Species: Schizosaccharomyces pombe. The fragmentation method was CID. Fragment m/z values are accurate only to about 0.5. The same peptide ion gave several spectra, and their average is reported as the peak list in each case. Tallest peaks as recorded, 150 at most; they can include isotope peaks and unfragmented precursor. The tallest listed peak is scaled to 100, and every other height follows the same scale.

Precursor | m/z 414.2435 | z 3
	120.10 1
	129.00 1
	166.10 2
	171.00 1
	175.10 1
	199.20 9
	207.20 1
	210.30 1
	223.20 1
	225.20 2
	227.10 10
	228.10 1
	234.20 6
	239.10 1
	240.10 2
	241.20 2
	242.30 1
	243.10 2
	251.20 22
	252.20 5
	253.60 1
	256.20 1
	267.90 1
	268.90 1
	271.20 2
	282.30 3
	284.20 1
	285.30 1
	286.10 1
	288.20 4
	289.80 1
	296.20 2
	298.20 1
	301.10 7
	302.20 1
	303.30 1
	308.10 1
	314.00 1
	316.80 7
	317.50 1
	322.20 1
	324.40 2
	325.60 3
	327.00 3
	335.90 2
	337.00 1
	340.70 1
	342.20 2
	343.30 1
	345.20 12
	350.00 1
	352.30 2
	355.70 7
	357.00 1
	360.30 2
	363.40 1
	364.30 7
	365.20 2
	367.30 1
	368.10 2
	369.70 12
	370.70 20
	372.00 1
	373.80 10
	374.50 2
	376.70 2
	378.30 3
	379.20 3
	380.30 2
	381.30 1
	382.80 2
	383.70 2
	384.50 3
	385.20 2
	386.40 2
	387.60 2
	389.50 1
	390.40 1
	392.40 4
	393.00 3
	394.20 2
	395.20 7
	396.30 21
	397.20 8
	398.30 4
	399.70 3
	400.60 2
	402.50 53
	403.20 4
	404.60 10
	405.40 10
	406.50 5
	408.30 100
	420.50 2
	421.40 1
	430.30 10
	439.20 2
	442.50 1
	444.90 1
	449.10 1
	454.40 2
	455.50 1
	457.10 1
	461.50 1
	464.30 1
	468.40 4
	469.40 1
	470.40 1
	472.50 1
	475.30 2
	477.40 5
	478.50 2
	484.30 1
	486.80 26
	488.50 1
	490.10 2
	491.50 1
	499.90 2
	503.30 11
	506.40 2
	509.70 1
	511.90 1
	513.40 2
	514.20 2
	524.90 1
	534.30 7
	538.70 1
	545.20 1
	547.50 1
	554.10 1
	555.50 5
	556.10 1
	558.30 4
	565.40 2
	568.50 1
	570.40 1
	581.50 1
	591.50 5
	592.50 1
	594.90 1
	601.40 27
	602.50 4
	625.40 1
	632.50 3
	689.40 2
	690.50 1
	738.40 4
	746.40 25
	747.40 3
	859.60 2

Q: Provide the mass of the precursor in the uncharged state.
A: From (m/z − 1.00728) × 3 we get 1239.709 Da.

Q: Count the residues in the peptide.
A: Peptide length = 11 residues.

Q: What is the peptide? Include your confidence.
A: IHILGGFTNIR
Reliability: almost certain
Not ruled out: none found

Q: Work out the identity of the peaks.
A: 251.20 [b2]; 288.20 [y2]; 296.20 [b6^2]; 345.20 [y6-H2O^2]; 364.30 [b3]; 365.20 [b3 M+1]; 369.70 [b7^2]; 373.80 [y7-H2O^2]; 382.80 [y7^2]; 402.50 [y3]; 408.30 [precursor-H2O^3]; 430.30 [y8-H2O^2]; 486.80 [y9-H2O^2]; 503.30 [y4]; 591.50 [b6]; 592.50 [b6 M+1]; 738.40 [b7]; 746.40 [y7-H2O]

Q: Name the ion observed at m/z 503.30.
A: The peak at m/z 503.30 belongs to y4, i.e. the last 4 residues (TNIR), charge 1+.

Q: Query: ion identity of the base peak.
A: It is precursor-H2O^3 at m/z 408.30: the whole peptide after loss of water.